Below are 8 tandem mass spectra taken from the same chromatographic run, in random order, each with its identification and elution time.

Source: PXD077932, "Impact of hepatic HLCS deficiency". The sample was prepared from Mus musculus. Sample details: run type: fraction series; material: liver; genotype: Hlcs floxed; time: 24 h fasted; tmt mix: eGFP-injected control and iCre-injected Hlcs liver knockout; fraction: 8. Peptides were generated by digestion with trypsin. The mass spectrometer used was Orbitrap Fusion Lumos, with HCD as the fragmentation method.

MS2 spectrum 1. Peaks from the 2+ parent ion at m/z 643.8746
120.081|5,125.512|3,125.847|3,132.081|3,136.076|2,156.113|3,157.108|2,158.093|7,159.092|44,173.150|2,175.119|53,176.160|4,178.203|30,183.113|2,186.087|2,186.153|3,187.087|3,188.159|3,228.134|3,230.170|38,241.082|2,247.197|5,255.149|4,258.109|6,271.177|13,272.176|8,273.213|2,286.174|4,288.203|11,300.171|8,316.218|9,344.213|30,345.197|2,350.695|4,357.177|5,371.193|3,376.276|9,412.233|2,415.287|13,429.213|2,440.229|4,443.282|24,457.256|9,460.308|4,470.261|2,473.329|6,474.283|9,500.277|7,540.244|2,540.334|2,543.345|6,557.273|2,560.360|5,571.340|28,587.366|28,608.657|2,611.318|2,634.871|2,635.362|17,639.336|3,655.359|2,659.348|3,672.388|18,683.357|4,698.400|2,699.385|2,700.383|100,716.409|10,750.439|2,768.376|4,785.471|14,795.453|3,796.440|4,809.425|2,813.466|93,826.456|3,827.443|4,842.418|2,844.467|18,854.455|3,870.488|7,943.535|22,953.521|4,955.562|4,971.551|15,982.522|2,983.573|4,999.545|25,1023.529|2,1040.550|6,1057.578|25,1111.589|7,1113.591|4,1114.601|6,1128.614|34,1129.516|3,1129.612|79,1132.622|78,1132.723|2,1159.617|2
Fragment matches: 157.108 = y(1)-H2O, 158.093 = y(1)-NH3, 159.092 = imm. W, 175.119 = y(1), 228.134 = int VQ, 230.170 = cleaved tag, 258.109 = int QE, 271.177 = y(2)-NH3, 272.176 = int LW-CO, 288.203 = y(2), 300.171 = int LW, 316.218 = a(1), 344.213 = b(1), 357.177 = int VQE, 371.193 = int QEL, 415.287 = a(2), 429.213 = int ELW, 443.282 = b(2), 457.256 = y(3)-NH3, 470.261 = int VQEL, 474.283 = y(3), 543.345 = a(3), 557.273 = int QELW, 571.340 = b(3), 587.366 = y(4), 634.871 = parent-H2O(2+), 635.362 = parent-NH3(2+), 672.388 = a(4), 683.357 = b(4)-NH3, 698.400 = y(5)-H2O, 699.385 = y(5)-NH3, 700.383 = b(4), 716.409 = y(5), 785.471 = a(5), 795.453 = b(5)-H2O, 796.440 = b(5)-NH3, 813.466 = b(5), 826.456 = y(6)-H2O, 827.443 = y(6)-NH3, 844.467 = y(6), 943.535 = y(7), 971.551 = a(6), 982.522 = b(6)-NH3, 999.545 = b(6)
Ranked matches:
1) [+229.1629]-NVQELWLR (0.99)
Retention time: 60.9 min

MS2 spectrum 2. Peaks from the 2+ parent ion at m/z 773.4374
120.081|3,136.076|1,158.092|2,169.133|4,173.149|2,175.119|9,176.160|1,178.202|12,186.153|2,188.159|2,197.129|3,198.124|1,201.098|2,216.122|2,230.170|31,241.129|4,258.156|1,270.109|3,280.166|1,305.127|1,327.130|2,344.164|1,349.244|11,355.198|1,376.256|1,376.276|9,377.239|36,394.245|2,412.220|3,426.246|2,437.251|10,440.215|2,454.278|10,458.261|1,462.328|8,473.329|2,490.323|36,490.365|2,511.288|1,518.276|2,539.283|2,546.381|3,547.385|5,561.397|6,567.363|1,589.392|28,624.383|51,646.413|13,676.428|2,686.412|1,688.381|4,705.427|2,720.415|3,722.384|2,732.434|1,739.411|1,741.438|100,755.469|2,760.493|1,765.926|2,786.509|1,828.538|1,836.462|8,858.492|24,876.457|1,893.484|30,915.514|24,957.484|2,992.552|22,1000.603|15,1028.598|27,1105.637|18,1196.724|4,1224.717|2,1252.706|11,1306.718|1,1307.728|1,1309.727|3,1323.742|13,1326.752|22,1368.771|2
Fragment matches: 120.081 = imm. F, 158.092 = y(1)-NH3, 175.119 = y(1), 230.170 = cleaved tag, 258.156 = y(2)-CH4SO, 270.109 = int GPD, 305.127 = y(2)-NH3, 327.130 = int GPDG, 344.164 = int PVM[+15.9949], 349.244 = a(1), 377.239 = b(1), 454.278 = y(4)-CH4SO, 462.328 = a(2), 490.323 = b(2), 518.276 = y(4), 561.397 = a(3), 567.363 = y(5)-CH4SO, 589.392 = b(3), 624.383 = y(6)-CH4SO, 646.413 = b(4), 688.381 = y(6), 739.411 = y(7)-CH4SO, 741.438 = parent-CH4SO(2+), 836.462 = y(8)-CH4SO, 858.492 = b(6), 893.484 = y(9)-CH4SO, 915.514 = b(7), 957.484 = y(9), 992.552 = y(10)-CH4SO, 1000.603 = a(8), 1028.598 = b(8), 1105.637 = y(11)-CH4SO, 1196.724 = a(10), 1224.717 = b(10)
Ranked matches:
1) [+229.1629]-FLVGPDGIPVM[+15.9949]R (0.99)
Retention time: 62.3 min

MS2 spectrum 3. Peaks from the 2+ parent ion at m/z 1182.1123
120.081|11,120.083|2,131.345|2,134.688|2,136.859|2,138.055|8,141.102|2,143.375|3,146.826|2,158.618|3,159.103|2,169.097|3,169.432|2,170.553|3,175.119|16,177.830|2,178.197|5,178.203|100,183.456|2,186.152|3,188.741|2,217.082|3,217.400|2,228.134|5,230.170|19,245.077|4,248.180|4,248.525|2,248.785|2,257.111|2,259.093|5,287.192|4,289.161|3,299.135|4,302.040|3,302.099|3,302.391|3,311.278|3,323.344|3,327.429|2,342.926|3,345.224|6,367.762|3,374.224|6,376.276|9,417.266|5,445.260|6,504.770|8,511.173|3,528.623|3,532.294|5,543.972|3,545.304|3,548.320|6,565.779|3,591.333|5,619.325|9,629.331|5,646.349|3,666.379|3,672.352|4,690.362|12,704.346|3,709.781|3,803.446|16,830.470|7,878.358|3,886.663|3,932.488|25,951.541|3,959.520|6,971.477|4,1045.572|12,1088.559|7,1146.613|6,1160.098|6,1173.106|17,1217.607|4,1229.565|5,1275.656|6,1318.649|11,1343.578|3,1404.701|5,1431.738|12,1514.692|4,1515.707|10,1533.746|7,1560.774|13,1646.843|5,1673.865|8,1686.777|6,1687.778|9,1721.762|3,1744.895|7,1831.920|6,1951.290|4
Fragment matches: 175.119 = y(1), 230.170 = cleaved tag, 259.093 = int EE, 287.192 = b(1), 345.224 = y(3), 374.224 = b(2), 417.266 = a(3), 445.260 = b(3), 532.294 = b(4), 545.304 = y(5), 591.333 = a(5), 619.325 = b(5), 629.331 = y(6)-NH3, 646.349 = y(6), 672.352 = b(6)-H2O, 690.362 = b(6), 803.446 = b(7), 830.470 = y(8), 932.488 = b(8), 959.520 = y(9), 1045.572 = b(9), 1088.559 = y(10), 1146.613 = b(10), 1173.106 = parent-H2O(2+), 1217.607 = y(11), 1275.656 = b(11), 1318.649 = y(12), 1404.701 = b(12), 1431.738 = y(13), 1533.746 = b(13), 1560.774 = y(14), 1646.843 = b(14), 1673.865 = y(15), 1744.895 = y(16), 1831.920 = y(17)
Ranked matches:
1) [+229.1629]-GSASSALELTEEELATAEAVR (0.99)
Retention time: 75.6 min

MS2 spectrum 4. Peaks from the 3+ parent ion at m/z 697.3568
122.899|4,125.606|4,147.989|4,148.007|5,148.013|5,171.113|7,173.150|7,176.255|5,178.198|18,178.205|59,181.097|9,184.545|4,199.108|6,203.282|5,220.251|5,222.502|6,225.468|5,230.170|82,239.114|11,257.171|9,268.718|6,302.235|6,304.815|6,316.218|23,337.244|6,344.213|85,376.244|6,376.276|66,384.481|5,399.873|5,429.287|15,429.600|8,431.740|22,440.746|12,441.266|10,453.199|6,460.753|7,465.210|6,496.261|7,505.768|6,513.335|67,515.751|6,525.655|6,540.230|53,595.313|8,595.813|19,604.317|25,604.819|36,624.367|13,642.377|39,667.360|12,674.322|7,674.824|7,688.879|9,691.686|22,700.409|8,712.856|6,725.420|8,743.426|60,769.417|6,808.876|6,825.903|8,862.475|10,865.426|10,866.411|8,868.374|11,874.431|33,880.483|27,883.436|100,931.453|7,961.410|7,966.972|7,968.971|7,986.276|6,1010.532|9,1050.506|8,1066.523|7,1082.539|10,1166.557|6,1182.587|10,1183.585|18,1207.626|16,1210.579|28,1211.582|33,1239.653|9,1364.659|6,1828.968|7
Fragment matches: 171.113 = int PT-CO, 181.097 = int PT-H2O, 199.108 = int PT, 230.170 = cleaved tag, 239.114 = int HT, 257.171 = y(2)(2+), 316.218 = a(1), 344.213 = b(1), 376.276 = y(1), 431.740 = y(5)-H2O(2+), 440.746 = y(5)(2+), 441.266 = b(2), 465.210 = int PTEH, 496.261 = y(6)-H2O(2+), 513.335 = y(2), 540.230 = int PPETD, 595.313 = y(8)-H2O(2+), 604.317 = y(8)(2+), 604.819 = y(8)(2+) isotope, 624.367 = y(3)-H2O, 642.377 = y(3), 667.360 = b(4), 674.322 = b(10)(2+), 674.824 = b(10)(2+) isotope, 691.686 = parent-NH3(3+), 725.420 = y(4)-H2O, 743.426 = y(4), 862.475 = y(5)-H2O, 865.426 = b(6)-H2O, 866.411 = b(6)-NH3, 880.483 = y(5), 883.436 = b(6), 1182.587 = a(9), 1207.626 = y(8), 1210.579 = b(9), 1211.582 = b(9) isotope
Ranked matches:
1) [+229.1629]-NPPETDPTEHTEHK[+229.1629] (0.99)
Retention time: 23.7 min

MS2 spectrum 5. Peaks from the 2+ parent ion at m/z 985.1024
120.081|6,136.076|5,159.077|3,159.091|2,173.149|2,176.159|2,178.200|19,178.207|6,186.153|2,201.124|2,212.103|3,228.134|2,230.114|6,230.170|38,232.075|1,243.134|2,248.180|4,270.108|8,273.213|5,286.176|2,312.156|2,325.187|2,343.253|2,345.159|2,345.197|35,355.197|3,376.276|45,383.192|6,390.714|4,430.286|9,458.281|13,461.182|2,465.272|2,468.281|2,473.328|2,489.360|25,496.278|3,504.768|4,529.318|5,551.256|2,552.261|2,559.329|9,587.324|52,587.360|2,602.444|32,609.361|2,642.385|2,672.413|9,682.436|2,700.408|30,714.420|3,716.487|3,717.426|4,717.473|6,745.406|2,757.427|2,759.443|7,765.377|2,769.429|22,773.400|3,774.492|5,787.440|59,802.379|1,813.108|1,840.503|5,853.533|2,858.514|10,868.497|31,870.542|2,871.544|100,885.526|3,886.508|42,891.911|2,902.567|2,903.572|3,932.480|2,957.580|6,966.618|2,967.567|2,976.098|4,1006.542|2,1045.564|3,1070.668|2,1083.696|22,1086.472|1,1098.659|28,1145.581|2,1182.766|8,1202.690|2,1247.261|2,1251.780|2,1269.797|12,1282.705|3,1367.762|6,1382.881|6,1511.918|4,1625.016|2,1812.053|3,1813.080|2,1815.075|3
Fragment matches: 201.124 = int LS, 230.170 = cleaved tag, 243.134 = int IE, 270.108 = int PGD, 286.176 = int SVV, 345.197 = b(1), 376.276 = y(1), 383.192 = int LPGD, 430.286 = a(2), 458.281 = b(2), 489.360 = y(2), 496.278 = int PGDIL, 559.329 = a(3), 587.324 = b(3), 602.444 = y(3), 672.413 = a(4), 700.408 = b(4), 717.473 = y(4), 759.443 = a(5), 769.429 = b(5)-H2O, 774.492 = y(5), 787.440 = b(5), 853.533 = y(6)-H2O, 858.514 = a(6), 868.497 = b(6)-H2O, 871.544 = y(6), 886.508 = b(6), 966.618 = y(7)-H2O, 967.567 = b(7)-H2O, 976.098 = parent-H2O(2+), 1070.668 = a(8), 1083.696 = y(8), 1098.659 = b(8), 1182.766 = y(9), 1251.780 = y(10)-H2O, 1269.797 = y(10), 1367.762 = b(11), 1382.881 = y(11), 1511.918 = y(12), 1625.016 = y(13)
Ranked matches:
1) [+229.1629]-DIELSVVLPGDILK[+229.1629] (0.99)
Retention time: 74.5 min

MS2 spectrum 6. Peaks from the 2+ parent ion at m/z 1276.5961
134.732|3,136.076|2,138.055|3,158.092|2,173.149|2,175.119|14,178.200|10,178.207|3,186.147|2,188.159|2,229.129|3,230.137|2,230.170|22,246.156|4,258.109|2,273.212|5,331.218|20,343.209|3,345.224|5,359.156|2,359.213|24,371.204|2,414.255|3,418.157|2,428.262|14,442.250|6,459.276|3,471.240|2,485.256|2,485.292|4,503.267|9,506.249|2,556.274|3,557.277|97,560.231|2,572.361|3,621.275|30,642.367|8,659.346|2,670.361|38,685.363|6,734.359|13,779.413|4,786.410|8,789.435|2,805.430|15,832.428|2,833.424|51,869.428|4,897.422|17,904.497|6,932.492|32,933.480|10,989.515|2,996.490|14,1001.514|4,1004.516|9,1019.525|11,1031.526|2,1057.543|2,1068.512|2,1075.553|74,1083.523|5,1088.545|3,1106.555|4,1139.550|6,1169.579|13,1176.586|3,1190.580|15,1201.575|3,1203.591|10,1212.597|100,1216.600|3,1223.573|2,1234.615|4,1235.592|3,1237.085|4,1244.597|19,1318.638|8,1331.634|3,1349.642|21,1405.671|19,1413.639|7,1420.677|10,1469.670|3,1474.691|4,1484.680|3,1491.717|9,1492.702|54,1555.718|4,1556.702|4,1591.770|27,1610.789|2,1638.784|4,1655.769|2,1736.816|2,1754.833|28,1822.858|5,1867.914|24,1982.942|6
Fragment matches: 136.076 = imm. Y, 158.092 = y(1)-NH3, 175.119 = y(1), 229.129 = y(2)-NH3, 230.170 = cleaved tag, 246.156 = y(2), 331.218 = a(1), 345.224 = y(3), 359.213 = b(1), 428.262 = y(4)-CH4SO, 442.250 = b(2)-CH4SO, 506.249 = b(2), 557.277 = b(3)-CH4SO, 621.275 = b(3), 670.361 = b(4)-CH4SO, 685.363 = y(6)-CH4SO, 734.359 = b(4), 786.410 = y(7)-CH4SO, 833.424 = b(5)-CH4SO, 869.428 = a(5), 897.422 = b(5), 932.492 = b(6)-CH4SO, 933.480 = y(8)-CH4SO, 996.490 = b(6), 1004.516 = y(9)-CH4SO, 1019.525 = b(7)-CH4SO, 1068.512 = y(9), 1075.553 = y(10)-CH4SO, 1083.523 = b(7), 1106.555 = b(8)-CH4SO, 1139.550 = y(10), 1190.580 = y(11)-CH4SO, 1234.615 = b(9)-CH4SO, 1244.597 = parent-CH4SO(2+), 1318.638 = y(12)-CH4SO, 1349.642 = b(10)-CH4SO, 1405.671 = y(13)-CH4SO, 1413.639 = b(10), 1420.677 = b(11)-CH4SO, 1469.670 = y(13), 1484.680 = b(11), 1491.717 = b(12)-CH4SO, 1492.702 = y(14)-CH4SO, 1555.718 = b(12), 1556.702 = y(14), 1591.770 = y(15)-CH4SO, 1638.784 = b(13)-CH4SO, 1655.769 = y(15), 1754.833 = y(16)-CH4SO, 1867.914 = y(17)-CH4SO, 1982.942 = y(18)-CH4SO
Ranked matches:
1) [+229.1629]-EM[+15.9949]DIYVSSQDAAFTQEM[+15.9949]VAR (0.99)
Retention time: 56.1 min

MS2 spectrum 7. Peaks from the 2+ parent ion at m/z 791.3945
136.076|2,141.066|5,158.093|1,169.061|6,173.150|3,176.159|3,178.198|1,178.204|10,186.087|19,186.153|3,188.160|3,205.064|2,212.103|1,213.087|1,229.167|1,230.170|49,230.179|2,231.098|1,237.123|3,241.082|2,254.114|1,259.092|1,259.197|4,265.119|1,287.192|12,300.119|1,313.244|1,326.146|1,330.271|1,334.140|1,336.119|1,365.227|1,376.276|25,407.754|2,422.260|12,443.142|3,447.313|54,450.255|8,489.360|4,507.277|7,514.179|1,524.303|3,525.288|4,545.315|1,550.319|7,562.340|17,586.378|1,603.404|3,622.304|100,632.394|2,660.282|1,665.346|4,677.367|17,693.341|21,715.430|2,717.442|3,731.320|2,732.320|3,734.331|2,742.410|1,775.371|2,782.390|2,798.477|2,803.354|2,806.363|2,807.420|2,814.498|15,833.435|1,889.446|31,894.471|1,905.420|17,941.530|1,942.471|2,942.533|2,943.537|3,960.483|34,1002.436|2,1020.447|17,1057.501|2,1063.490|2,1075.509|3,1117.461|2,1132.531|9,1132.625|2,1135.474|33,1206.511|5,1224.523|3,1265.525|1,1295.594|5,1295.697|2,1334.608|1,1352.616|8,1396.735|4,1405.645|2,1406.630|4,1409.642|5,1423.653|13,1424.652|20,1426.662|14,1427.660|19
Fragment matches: 136.076 = imm. Y, 213.087 = int PD, 230.170 = cleaved tag, 259.197 = a(1), 287.192 = b(1), 336.119 = int YGD, 376.276 = y(1), 422.260 = a(2), 443.142 = int PDDD, 447.313 = y(2), 450.255 = b(2), 507.277 = b(3), 514.179 = int PDDDA, 545.315 = y(3)-NH3, 562.340 = y(3), 622.304 = b(4), 665.346 = a(5), 677.367 = y(4), 693.341 = b(5), 775.371 = y(5)-NH3, 782.390 = parent-H2O(2+), 889.446 = y(6), 905.420 = b(7), 942.471 = y(7)-H2O, 960.483 = y(7), 1002.436 = b(8)-H2O, 1020.447 = b(8), 1057.501 = y(8)-H2O, 1075.509 = y(8), 1117.461 = b(9)-H2O, 1132.531 = y(9), 1135.474 = b(9), 1206.511 = b(10), 1295.594 = y(10)
Ranked matches:
1) [+229.1629]-GYGDAPDDDAK[+229.1629] (0.99)
Retention time: 34.1 min

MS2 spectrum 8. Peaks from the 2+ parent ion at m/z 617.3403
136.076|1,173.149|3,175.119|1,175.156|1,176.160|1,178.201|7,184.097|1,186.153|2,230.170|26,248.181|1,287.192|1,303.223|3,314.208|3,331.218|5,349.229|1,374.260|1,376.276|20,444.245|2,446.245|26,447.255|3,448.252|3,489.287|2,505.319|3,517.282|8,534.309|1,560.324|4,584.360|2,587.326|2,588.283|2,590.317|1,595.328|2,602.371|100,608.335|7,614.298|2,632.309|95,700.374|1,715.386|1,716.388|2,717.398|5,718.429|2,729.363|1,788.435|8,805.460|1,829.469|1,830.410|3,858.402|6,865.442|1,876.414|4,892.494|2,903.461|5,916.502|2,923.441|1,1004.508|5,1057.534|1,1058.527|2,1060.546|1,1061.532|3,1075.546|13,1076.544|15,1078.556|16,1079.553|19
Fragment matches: 230.170 = cleaved tag, 303.223 = a(1), 331.218 = b(1), 376.276 = y(1), 446.245 = b(2), 489.287 = a(3), 505.319 = y(2), 517.282 = b(3), 584.360 = y(3)-H2O, 602.371 = y(3), 608.335 = parent-H2O(2+), 614.298 = b(4)-H2O, 632.309 = b(4), 700.374 = y(4)-NH3, 717.398 = y(4), 729.363 = b(5), 788.435 = y(5), 830.410 = a(6), 858.402 = b(6), 903.461 = y(6)
Ranked matches:
1) [+229.1629]-TDADPEK[+229.1629] (0.99)
Retention time: 24.8 min